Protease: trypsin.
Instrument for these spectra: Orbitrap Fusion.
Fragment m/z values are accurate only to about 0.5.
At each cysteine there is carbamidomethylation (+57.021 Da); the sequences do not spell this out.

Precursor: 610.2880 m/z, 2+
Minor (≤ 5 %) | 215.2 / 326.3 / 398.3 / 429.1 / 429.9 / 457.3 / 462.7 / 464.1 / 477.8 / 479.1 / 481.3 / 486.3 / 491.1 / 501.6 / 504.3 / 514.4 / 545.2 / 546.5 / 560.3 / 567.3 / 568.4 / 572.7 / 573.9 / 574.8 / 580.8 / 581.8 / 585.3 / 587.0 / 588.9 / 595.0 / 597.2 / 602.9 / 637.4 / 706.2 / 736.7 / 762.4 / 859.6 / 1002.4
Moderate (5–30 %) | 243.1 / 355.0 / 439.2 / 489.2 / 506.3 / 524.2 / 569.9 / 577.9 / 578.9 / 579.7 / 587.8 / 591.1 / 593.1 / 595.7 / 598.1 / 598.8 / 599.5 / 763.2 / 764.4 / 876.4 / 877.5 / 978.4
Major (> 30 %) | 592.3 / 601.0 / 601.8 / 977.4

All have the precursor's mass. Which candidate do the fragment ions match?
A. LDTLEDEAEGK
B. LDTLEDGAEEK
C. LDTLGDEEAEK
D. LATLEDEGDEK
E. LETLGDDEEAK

Chosen: E (LETLGDDEEAK).

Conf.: very high
Assignments: b(2)+ at 243.1, b(4)-H2O+ at 439.2, b(4)+ at 457.3, y(9)++ at 489.2, y(5)+ at 591.1, precursor-H2O++ at 601.0, y(6)+ at 706.2, y(7)+ at 763.2, y(7)+ isotope at 764.4, y(9)+ at 977.4, y(9)+ isotope at 978.4, b(9)+ at 1002.4